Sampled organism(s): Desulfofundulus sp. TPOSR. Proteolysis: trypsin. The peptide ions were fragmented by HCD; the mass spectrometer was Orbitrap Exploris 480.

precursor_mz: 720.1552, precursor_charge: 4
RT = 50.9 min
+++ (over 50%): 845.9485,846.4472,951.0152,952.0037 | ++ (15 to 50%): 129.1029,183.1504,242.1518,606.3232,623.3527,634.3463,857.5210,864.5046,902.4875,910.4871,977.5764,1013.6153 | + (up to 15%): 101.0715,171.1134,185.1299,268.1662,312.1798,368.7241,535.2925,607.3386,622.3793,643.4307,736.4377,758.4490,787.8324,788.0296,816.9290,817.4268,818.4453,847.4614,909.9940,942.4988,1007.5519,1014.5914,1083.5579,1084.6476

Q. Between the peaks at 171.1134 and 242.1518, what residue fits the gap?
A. The spacing of 71.0384 matches alanine (A), whose residue mass is 71.0371.

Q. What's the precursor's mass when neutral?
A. Neutral mass = 4 × (m/z − 1.00728) = 2876.592 Da.

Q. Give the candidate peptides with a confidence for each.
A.
  LGANPVAIQLPIGAEDSFAGVVDLIRNK 0.99

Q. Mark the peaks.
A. 643.4307: y5, 758.4490: y6, 857.5210: y7, 1013.6153: y9, 1084.6476: y10, 817.4268: y15²⁺, 845.9485: y16²⁺, 902.4875: y17²⁺, 951.0152: y18²⁺, 634.3463: y18³⁺, 1007.5519: y19²⁺, 171.1134: b2, 242.1518: b3, 623.3527: b7, 736.4377: b8, 864.5046: b9, 977.5764: b10, 129.1029: y1-H2O, 942.4988: y18-NH3²⁺, 535.2925: b6-NH3, 606.3232: b7-NH3, 847.4614: b9-NH3, 185.1299: int(AI), 268.1662: int(PVA), 101.0715: immonium Q, 846.4472: y16²⁺ isotope

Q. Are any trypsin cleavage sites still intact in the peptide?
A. Missed sites: 1, after R26.

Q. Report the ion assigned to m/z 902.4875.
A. The m/z 902.4875 peak is y17²⁺, meaning the last 17 residues (IGAEDSFAGVVDLIRNK), charge 2+.

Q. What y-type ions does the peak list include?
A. y5, y6, y7, y9, y10, y15, y16, y17, y18 and y19.